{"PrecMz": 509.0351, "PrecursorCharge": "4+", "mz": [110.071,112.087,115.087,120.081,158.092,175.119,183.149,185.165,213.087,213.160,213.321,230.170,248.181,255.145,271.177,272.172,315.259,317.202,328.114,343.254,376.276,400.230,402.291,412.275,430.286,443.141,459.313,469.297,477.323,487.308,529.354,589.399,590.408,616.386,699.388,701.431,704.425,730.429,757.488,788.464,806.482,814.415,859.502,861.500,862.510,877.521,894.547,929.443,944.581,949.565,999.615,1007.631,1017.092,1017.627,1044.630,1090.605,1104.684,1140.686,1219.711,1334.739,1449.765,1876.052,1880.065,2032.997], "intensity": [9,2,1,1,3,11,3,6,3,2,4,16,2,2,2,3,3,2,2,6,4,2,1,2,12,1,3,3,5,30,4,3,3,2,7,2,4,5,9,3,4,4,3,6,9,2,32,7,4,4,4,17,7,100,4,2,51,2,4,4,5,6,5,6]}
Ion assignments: y1 +R (175.119), y2 +P (272.172), y3 +Q (400.230), y4 +K[TMT6plex] (757.488), y5 +H (894.547), y6 +L (1007.631), y7 +P (1104.684), y8 +D (1219.711), y9 +D (1334.739), y10 +D (1449.765), b1 +[TMT6plex]-L (343.254), b2 +S (430.286), b3 +G (487.308), b5 +PD (699.388), b6 +D (814.415), b7 +D (929.443), y1-NH3 (158.092), y2-NH3 (255.145), y5-NH3 (877.521), b2-H2O (412.275), b3-H2O (469.297), a1 (315.259), a2 (402.291), a3 (459.313), internal PD (213.087), internal PDD (328.114), internal PDDD (443.141), Imm-H (110.071), Imm-R-NH3 (112.087), tag ion (230.170)
Call: [TMT6plex]-LSGPDDDPLHK[TMT6plex]QPR (0.99)
Error: +0.3 ppm
Matched intensity: 54%
Backbone bonds with an ion: 13 of 13
Protein match: Dipeptidyl peptidase 9 (DPP9, Q86TI2)
Position in protein: 577-590
Protein's organism: Homo sapiens
Observed mass: 2032.111 Da
Order taken from the database: none

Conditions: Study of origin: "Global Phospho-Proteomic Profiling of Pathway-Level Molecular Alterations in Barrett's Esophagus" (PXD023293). The sample material stems from Homo sapiens. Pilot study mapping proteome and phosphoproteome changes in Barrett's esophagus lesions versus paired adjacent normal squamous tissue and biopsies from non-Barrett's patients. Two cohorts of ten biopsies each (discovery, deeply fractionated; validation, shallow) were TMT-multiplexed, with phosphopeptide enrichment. Conditions of this sample: material: esophageal biopsy; multiplexed: Barrett's esophagus, paired adjacent normal and non-Barrett's control biopsies. Digestion protease: trypsin. Spectrometer: Q Exactive HF-X. Charge deconvolution was applied to those fragments whose charge was readable.